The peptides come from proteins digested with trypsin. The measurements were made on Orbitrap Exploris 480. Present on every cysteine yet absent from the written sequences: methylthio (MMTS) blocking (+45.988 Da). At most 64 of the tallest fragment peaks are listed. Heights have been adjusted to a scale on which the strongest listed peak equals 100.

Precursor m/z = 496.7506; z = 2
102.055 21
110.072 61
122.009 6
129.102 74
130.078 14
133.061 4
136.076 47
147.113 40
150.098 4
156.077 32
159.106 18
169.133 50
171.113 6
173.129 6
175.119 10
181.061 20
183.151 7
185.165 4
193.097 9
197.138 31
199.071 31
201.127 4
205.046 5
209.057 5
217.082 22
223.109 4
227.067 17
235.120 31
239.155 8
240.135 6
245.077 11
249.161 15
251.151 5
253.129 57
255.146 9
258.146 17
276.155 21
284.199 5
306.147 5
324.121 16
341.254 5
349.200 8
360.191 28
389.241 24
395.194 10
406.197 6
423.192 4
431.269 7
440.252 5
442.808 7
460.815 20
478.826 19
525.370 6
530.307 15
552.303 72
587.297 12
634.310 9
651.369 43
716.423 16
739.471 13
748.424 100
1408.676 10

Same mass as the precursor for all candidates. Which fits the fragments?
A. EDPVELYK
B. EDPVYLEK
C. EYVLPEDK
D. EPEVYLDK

Answer: B, EDPVYLEK.

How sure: very strong
What each peak is:
mz,ion
102.055,a1
129.102,y1-H2O
136.076,immonium Y
147.113,y1
217.082,a2
227.067,b2-H2O
245.077,b2
258.146,y2-H2O
276.155,y2
324.121,b3-H2O
360.191,internal PVY
389.241,y3
406.197,internal YLE
423.192,b4-H2O
552.303,y4
651.369,y5
748.424,y6